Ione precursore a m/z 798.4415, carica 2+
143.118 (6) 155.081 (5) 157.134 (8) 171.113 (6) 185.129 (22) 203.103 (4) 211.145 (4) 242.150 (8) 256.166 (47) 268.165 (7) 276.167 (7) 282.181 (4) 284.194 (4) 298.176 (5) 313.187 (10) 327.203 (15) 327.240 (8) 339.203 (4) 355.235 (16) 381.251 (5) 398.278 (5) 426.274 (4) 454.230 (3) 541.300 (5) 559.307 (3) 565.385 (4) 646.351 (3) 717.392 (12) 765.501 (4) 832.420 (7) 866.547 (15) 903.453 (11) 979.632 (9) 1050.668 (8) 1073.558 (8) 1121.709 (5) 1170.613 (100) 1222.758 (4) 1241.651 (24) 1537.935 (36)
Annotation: 143.118: int AV-28, 155.081: int PG, 157.134: a2, 171.113: int AV, 185.129: b2, 242.150: int AVA, 256.166: b3, 268.165: int VAP, 276.167: y2, 313.187: int AAAV, 327.240: a4, 339.203: int AVAP, 355.235: b4, 398.278: a5, 426.274: b5, 454.230: int PGLAD, 646.351: y6, 717.392: y7, 832.420: y8, 903.453: y9, 1073.558: y11, 1170.613: y12, 1241.651: y13
Interpretation: ALAVAPGLADAAAVETR
Probability correct: 0.99
PTMs: none; Molecular formula: C69H118N20O23; Calculated monoisotopic mass: 1594.8679 Da; Precursor error: +0.4 ppm; Intensity explained: 71%; Cleavages seen: 10 of 16; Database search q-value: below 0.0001; Protein: Uncharacterized oxidoreductase YurR (yurR, O32159)

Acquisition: The specimen is from Bacillus subtilis subsp. subtilis str. 168. B. subtilis 168 cells crosslinked in cell with DSSO or untreated, lysed, native size-exclusion co-fractionation, trypsin digestion, C18 cleanup; label-free LC-MS/MS on Q Exactive HF with Ultimate 3000, 90 min gradient; MaxQuant peak lists. Recorded for this sample: strain: 168. Proteolysis was carried out with trypsin.